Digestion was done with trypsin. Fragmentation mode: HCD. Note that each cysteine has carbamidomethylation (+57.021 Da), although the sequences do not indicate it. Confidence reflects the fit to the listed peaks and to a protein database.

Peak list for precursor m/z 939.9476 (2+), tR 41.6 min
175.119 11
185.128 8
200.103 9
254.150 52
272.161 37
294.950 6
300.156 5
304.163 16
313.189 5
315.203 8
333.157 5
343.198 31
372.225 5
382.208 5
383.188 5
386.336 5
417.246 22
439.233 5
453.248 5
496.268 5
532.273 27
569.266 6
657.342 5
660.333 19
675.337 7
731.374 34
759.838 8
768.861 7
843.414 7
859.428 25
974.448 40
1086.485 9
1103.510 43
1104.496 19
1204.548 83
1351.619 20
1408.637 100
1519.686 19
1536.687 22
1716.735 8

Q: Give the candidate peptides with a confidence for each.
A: ASLAQGFTEDQAQDIQ(+0.98)R - 99%

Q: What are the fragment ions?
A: 175.119 is y1, 185.128 is int. LA, 200.103 is int. AQ, 254.150 is b3-H2O, 272.161 is b3, 304.163 is y2, 313.189 is int. LAQ, 315.203 is a4, 333.157 is int. QGF, 343.198 is b4, 417.246 is y3, 453.248 is b5-H2O, 532.273 is y4, 657.342 is b7-H2O, 660.333 is y5, 731.374 is y6, 759.838 is y13-H2O++, 859.428 is y7, 974.448 is y8, 1103.510 is y9, 1204.548 is y10, 1351.619 is y11, 1408.637 is y12, 1536.687 is y13

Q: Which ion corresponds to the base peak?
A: The peak at m/z 1408.637 is y12: the last 12 residues (GFTEDQAQDIQR), charge 1+.